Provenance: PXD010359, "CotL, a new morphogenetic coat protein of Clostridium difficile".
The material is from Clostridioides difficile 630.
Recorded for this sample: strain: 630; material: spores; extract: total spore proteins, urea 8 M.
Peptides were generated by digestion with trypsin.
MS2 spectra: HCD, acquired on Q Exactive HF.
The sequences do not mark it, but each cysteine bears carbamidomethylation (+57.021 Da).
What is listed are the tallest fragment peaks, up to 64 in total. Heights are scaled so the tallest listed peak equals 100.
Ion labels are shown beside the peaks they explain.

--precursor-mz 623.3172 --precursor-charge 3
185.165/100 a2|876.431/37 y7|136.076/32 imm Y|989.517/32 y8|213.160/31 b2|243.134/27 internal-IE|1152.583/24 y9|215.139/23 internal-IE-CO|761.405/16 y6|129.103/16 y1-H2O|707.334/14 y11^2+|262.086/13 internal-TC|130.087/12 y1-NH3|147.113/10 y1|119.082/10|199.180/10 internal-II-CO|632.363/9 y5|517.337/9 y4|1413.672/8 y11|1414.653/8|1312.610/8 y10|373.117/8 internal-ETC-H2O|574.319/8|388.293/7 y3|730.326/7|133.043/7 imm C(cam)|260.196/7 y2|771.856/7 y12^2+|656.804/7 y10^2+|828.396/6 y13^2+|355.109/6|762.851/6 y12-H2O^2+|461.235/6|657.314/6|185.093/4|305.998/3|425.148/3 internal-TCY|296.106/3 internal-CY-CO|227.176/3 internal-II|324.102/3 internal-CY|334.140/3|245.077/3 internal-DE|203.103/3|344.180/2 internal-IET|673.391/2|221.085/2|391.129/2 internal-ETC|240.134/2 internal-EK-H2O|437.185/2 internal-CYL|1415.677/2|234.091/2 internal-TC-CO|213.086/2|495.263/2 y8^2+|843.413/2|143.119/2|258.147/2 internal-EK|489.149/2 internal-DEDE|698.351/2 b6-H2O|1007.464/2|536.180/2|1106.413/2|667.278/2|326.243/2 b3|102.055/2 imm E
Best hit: VIIETCYLDEDEKIK - 0.99
Mods: only the fixed ones | Explained intensity: 86% | Backbone bonds with an ion: 13 of 14 | Taxon: Clostridioides difficile | Order not shown by the fragments: V1-I2